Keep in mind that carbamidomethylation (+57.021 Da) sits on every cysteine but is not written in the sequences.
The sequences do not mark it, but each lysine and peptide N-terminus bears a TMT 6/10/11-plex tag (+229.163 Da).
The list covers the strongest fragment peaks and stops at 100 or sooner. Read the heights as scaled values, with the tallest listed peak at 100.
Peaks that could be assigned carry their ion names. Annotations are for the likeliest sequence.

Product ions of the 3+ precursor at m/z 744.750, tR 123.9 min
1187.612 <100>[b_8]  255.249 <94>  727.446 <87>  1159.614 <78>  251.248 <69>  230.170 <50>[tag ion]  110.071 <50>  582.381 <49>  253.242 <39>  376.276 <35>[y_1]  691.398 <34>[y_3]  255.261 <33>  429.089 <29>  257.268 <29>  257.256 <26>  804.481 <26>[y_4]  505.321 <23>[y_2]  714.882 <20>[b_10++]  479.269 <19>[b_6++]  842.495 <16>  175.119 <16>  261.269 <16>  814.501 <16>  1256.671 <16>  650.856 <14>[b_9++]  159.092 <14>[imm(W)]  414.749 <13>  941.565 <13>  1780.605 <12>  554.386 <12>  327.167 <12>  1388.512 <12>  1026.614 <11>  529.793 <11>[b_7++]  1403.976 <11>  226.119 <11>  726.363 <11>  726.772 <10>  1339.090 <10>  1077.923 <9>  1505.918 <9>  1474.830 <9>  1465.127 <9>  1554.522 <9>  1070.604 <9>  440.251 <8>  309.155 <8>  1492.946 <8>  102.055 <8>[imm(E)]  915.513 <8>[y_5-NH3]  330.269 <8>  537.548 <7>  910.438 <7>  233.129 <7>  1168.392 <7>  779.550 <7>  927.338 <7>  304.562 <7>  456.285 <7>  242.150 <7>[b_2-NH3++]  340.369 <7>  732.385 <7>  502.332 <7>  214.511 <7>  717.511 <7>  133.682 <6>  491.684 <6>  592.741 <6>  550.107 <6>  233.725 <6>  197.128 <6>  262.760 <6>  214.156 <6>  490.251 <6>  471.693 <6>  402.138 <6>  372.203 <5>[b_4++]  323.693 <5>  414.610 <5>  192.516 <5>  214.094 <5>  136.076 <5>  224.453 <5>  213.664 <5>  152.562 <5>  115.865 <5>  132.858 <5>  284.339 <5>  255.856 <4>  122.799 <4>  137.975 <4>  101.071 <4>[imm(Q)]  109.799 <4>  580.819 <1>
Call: NRENLTTELQLWEK (99%)
Modifications: only the fixed ones; Chemical formula: C93[13C]8H164N24[15N]2O30; Monoisotopic mass: 2231.2316 Da; Intensity explained: 25%; From protein: Glutathione S-transferase rho (A0A3Q2E7S7); Position in protein: 136-149; Species: Cyprinodon variegatus; Neutral mass: 2231.228 Da

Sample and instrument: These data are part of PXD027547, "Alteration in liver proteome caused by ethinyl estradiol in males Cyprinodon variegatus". Sample organism: Cyprinodon variegatus. Conditions of this sample: run type: fraction series; material: liver; sex: male; TMT mix: 5 ethinyl estradiol 100 ng/L pools and 5 solvent control (DMSO) pools; time: 7 days exposure. The sample was digested using trypsin. Measurements were performed with LTQ Orbitrap Elite as the instrument.